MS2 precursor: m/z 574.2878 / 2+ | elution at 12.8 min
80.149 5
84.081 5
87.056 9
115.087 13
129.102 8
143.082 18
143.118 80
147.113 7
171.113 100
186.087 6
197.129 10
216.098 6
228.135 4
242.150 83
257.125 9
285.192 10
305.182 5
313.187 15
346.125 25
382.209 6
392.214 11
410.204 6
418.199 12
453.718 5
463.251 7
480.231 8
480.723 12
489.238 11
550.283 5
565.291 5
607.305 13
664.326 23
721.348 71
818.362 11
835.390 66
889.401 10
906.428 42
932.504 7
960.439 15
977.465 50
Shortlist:
* AVAANGGGSASSAK (99%)
PTMs: none | Chemical formula: C45H78N16O19 | Monoisotopic mass: 1146.5629 Da | Error: -1.6 ppm | Cleavages seen: 11 of 13 | Precursor neutral mass: 1146.561 Da
Annotated peaks: 171.113 = b2, 242.150 = b3, 143.118 = a2, 721.348 = y9, 835.390 = y10, 977.465 = y12, 906.428 = y11, 664.326 = y8, 143.082 = AA internal, 960.439 = y12-NH3, 313.187 = b4, 607.305 = y7, 115.087 = AA-CO internal, 418.199 = y10++, 480.723 = y12-NH3++, 818.362 = y10-NH3, 489.238 = y12++, 392.214 = y4, 285.192 = a4, 889.401 = y11-NH3, 87.056 = imm. N, 257.125 = AAN internal, 480.231 = y12-H2O++, 129.102 = y1-H2O, 147.113 = y1, 463.251 = y5, 186.087 = AN internal, 216.098 = GSA internal, 410.204 = b5-NH3, 453.718 = y11++, 550.283 = y6, 305.182 = y3, 84.081 = imm. K-NH3

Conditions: Sample species: Drosophila melanogaster. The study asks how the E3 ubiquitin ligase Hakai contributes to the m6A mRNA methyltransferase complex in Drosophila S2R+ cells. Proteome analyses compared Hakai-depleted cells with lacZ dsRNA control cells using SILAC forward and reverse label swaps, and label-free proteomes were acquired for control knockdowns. Sample conditions: strain: S2R+; material: cells; genotype: control knockdown (lacZ dsRNA). Proteins were cut into peptides with trypsin. Peptides were fragmented with HCD and the spectra were recorded on Q Exactive Plus.